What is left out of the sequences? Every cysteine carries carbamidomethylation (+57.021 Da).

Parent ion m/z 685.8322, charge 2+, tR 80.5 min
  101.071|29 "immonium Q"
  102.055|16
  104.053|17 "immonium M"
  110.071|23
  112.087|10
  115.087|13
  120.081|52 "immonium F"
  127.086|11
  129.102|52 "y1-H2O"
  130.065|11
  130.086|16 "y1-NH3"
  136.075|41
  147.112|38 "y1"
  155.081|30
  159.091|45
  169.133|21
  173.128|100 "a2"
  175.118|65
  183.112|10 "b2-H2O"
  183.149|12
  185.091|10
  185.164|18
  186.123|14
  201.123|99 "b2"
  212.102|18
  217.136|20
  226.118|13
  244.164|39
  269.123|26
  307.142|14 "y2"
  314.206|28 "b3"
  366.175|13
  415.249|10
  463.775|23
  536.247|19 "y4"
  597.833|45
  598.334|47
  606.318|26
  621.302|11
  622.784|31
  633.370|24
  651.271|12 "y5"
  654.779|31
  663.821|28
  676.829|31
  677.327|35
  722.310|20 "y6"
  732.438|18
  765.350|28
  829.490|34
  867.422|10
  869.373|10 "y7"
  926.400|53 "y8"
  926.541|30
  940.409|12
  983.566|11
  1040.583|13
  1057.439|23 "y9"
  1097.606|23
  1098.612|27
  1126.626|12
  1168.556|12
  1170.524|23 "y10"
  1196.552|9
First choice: TVLMGFADTQCK
Confidence: fairly high
Mods: only the fixed ones
Molecular formula: C58H95N15O19S2
Explained intensity: 37%
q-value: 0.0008
Protein match: Glyoxalase domain-containing protein 4 (GLOD4, A0A671TI13)
Taxon: Sparus aurata
Order taken from the database: T1-V2, T9-Q10

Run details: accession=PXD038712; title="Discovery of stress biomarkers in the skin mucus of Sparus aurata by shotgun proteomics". Organism(s): Sparus aurata. Experimental condition: material: skin mucus; treatment: hypoxia. enzyme=trypsin. The mass spectrometer was Q Exactive.